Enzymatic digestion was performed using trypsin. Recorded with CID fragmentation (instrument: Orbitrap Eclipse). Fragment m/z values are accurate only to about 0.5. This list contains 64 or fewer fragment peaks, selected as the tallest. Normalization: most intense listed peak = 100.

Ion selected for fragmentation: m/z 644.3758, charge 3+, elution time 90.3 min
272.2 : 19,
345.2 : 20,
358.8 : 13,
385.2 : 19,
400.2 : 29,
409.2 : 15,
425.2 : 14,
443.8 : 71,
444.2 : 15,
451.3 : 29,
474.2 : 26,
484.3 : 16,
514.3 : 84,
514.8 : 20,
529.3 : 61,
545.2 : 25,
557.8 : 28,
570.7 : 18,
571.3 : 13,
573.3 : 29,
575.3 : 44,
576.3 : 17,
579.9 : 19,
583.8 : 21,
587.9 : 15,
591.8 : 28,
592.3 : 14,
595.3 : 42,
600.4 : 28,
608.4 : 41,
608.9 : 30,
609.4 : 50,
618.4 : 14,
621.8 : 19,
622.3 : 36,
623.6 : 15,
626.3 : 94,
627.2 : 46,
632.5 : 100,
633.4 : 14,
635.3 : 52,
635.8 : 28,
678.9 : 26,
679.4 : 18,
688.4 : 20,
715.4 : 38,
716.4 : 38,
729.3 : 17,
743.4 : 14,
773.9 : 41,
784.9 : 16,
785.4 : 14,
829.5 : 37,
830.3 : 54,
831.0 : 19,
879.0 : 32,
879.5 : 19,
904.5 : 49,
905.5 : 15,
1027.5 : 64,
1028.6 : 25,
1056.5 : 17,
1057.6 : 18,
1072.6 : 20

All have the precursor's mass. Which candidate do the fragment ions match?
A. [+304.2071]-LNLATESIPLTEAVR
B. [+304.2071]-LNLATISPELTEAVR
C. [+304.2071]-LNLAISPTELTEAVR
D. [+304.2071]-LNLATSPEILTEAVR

D = [+304.2071]-LNLATSPEILTEAVR. Counting the matched b and y ions gives 8 for A, 8 for B, 8 for C and 10 for D.

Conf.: 99%
Ions assigned: 345.2 (y3) | 474.2 (y4) | 575.3 (y5) | 688.4 (y6) | 1027.5 (y9) | 514.3 (y9 2+) | 557.8 (y10 2+) | 608.4 (y11 2+) | 904.5 (b6) | 622.3 (b9 2+) | 678.9 (b10 2+) | 729.3 (b11 2+) | 829.5 (b13 2+) | 879.0 (b14 2+) | 576.3 (y5 isotope) | 905.5 (b6 isotope) | 1028.6 (y9 isotope)